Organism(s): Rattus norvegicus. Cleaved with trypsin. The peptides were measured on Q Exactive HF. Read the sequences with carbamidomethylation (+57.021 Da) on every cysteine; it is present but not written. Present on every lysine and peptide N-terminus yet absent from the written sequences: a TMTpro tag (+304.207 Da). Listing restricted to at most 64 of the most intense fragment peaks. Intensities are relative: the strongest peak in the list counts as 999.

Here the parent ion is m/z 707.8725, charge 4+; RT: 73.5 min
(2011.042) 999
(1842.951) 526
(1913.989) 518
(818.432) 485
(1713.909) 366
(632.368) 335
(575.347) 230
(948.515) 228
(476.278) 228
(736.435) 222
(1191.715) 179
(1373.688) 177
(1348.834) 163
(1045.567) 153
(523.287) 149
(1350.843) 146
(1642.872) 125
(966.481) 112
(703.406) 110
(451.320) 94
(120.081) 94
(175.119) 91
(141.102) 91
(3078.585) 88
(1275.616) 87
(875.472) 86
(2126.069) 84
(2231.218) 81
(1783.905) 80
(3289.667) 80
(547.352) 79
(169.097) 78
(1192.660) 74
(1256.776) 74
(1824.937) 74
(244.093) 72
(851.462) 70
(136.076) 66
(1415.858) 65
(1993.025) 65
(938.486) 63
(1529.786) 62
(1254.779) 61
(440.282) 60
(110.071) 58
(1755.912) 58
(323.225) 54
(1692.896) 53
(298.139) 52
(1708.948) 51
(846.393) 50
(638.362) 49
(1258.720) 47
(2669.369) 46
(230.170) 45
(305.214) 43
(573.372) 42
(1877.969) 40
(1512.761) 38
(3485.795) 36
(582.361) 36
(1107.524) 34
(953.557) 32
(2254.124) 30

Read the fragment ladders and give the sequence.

The precursor has m/z 707.8725 and charge 4+, which gives a neutral mass of 2827.461 Da.

y-ion series, C-terminus onward, starting at 19.018 (water plus a proton):
y1 175.119: +156.101 = R
y? 573.372: +398.253 = a stretch that the mass alone does not identify
y? 736.435: +163.063 = Y
y? 851.462: +115.027 = D
y? 948.515: +97.053 = P
y? 1045.567: +97.052 = P
y? 1373.688: +328.121 = a stretch that the mass alone does not identify
y? 1529.786: +156.098 = R
y? 1642.872: +113.086 = L/I
y? 1713.909: +71.037 = A
y? 1842.951: +129.042 = E
y? 1913.989: +71.038 = A
y? 2011.042: +97.053 = P
y? 2126.069: +115.027 = D
y? 2254.124: +128.055 = a gap, perhaps Q, or A + G
Interval from the last y ion to the full peptide (MH+): 574.34 = a gap, perhaps N + R, after taking off the terminal +304.21

We read the b series from the N-terminus, starting from a proton (1.007):
b? 476.278: +475.271 = a gap, perhaps G + N, after taking off the terminal +304.21
b? 575.347: +99.069 = V
b? 632.368: +57.021 = G
b? 703.406: +71.038 = A
b? 818.432: +115.026 = D
b? 1783.905: +965.473 = a stretch that the mass alone does not identify

What the steps support is [gap 475.271]VGADPAEALR[gap 328.121]PPDY[gap 398.253]R; they leave the rest open. L stands for leucine or isoleucine, which have the same mass.

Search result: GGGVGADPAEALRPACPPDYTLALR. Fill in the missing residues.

[+304.2071]-GGG weighs 475.272, for the gap of 475.271.
PAC[+57.0215] weighs 328.121, for the gap of 328.121.
TLAL weighs 398.253, for the gap of 398.253.
Calculated mass 2827.461 Da; observed 2827.461 Da.

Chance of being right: 99%
Peak identities:
mz,ion
175.119,y(1)
573.372,y(5)
736.435,y(6)
851.462,y(7)
948.515,y(8)
1045.567,y(9)
523.287,y(9)^2
1373.688,y(12)
1529.786,y(13)
1642.872,y(14)
1713.909,y(15)
1842.951,y(16)
1913.989,y(17)
2011.042,y(18)
2126.069,y(19)
2254.124,y(21)
476.278,b(3)
575.347,b(4)
632.368,b(5)
703.406,b(6)
818.432,b(7)
1783.905,b(16)
1512.761,y(13)-17
1824.937,y(16)-18
1993.025,y(18)-18
547.352,a(4)
1755.912,a(16)
141.102,int PA-28
169.097,int PA
244.093,int GAD
298.139,int PAE
638.362,int PAEALR
136.076,immonium Y
305.214,whole tag